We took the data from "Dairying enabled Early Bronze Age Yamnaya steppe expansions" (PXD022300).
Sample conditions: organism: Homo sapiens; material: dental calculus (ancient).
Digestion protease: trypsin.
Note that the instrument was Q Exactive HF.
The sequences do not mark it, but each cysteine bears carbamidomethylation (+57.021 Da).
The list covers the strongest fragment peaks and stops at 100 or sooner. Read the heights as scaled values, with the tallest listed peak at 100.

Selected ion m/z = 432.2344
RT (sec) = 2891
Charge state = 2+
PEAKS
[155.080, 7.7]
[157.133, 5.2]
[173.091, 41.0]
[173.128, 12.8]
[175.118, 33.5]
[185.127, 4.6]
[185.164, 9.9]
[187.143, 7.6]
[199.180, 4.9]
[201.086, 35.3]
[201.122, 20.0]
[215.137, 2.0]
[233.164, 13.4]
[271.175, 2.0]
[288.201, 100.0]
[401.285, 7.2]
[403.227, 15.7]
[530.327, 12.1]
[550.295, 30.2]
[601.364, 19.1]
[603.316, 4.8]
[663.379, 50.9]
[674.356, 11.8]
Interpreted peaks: y1 +R 175.118 | y2 +L 288.201 | y3 +N(deam) 403.227 | y4 +F 550.295 | y5 +L 663.379 | b2 +AE 201.086 | y2-NH3 271.175 | a2 173.091
Best hit: AELFN(deam)LR
Confidence in the match: 0.99
Calculated monoisotopic mass: 862.4549 Da
Mass error: -0.7 ppm
Cleavages seen: 5 of 6
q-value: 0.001
Order not shown by the fragments: A1-E2